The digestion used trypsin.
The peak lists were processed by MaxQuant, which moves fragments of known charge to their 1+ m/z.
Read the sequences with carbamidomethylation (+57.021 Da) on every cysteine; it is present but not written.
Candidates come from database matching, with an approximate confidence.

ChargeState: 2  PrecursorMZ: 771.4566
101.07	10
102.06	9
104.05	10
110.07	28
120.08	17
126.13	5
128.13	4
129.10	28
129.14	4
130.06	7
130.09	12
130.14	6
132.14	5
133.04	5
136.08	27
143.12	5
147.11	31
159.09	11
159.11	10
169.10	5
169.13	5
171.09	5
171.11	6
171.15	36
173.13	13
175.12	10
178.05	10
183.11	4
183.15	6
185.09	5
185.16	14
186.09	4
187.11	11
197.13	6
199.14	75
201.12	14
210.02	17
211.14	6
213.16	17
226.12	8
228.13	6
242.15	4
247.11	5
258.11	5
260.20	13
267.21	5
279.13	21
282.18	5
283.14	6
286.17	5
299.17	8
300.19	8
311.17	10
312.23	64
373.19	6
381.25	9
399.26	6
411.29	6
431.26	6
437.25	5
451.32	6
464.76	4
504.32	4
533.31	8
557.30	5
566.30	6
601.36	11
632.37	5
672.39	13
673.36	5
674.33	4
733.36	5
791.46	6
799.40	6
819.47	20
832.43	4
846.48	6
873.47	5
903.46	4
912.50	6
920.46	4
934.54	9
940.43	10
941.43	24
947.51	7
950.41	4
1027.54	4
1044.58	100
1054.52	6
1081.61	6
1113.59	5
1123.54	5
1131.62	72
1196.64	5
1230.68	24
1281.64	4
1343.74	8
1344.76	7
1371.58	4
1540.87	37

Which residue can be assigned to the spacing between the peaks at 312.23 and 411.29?
A difference of 99.06 is observed; it matches valine (V), residue mass 99.07.

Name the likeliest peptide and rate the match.
VVLVSPQFAGLNAVK
How sure: near certain
Also possible: -

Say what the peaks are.
147.11  y1
431.26  y4
601.36  y6
672.39  y7
819.47  y8
1044.58  y10
1131.62  y11
566.30  y11 2+
1230.68  y12
199.14  b2
312.23  b3
411.29  b4
129.10  y1-H2O
130.09  y1-NH3
300.19  y3-NH3
1113.59  y11-H2O
557.30  y11-H2O 2+
171.15  a2
143.12  int. GL-CO
159.11  int. VS-CO
169.10  int. VS-H2O
171.11  int. GL
185.09  int. SP
185.16  int. VL-CO
186.09  int. NA
187.11  int. VS
213.16  int. VL
226.12  int. PQ
228.13  int. LN
242.15  int. AGL
299.17  int. LNA
373.19  int. PQF
399.26  int. VLVS
101.07  Q immonium
120.08  F immonium

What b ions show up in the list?
b2, b3 and b4.

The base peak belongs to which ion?
mz=1044.58; ion=y10; description=the last 10 residues (PQFAGLNAVK), charge 1+

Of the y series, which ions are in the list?
y1, y4, y6, y7, y8, y10, y11 and y12.